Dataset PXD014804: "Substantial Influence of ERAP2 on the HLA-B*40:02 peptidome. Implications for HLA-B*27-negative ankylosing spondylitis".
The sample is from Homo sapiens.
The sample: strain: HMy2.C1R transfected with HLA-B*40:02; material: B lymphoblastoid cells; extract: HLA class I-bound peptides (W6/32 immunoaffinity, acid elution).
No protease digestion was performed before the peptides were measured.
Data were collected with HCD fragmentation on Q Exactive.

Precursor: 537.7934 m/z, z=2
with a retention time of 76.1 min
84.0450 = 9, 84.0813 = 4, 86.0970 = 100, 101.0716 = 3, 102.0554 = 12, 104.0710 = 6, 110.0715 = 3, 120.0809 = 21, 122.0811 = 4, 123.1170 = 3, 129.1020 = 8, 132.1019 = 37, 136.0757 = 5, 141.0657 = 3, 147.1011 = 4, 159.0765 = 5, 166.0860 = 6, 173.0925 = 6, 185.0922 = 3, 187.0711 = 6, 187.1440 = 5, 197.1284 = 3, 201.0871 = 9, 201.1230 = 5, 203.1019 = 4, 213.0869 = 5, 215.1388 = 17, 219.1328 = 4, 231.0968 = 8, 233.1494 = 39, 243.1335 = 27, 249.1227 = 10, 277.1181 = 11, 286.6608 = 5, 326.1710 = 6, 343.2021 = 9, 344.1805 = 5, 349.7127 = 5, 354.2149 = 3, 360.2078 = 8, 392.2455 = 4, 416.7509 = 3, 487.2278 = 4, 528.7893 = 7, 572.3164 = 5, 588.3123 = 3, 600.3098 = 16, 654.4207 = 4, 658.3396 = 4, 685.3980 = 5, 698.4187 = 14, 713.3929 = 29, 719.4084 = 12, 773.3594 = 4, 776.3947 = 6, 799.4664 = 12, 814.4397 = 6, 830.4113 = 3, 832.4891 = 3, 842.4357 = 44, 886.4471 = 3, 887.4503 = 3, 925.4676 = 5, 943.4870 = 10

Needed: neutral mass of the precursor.
1073.572 Da, where the mass equals 2 times (m/z − 1.00728).

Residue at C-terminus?
L/I (leucine or isoleucine).

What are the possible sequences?
1. SERNILETL [confident]

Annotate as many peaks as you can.
imm. E-H2O = 84.05, imm. L/I = 86.10, imm. E = 102.06, y1 = 132.10, ET-CO internal = 203.10, ET-H2O internal = 213.09, y2-H2O = 215.14, ET internal = 231.10, y2 = 233.15, LE internal = 243.13, y3-H2O = 344.18, b4 = 487.23, precursor-H2O 2+ = 528.79, a5 = 572.32, b5 = 600.31, a6 = 685.40, b6 = 713.39, a7 = 814.44, b7 = 842.44, b8-H2O = 925.47, b8 = 943.49

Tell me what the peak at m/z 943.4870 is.
That's b8 at m/z 943.4870, in other words the first 8 residues (SERNILET), charge 1+.

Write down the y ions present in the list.
y1 and y2.

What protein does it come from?
Small ribosomal subunit protein mS35 (MRPS35, P82673), residues 258 to 266.

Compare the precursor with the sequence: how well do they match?
Theoretical m/z = 537.7931, thus error = +0.5 ppm.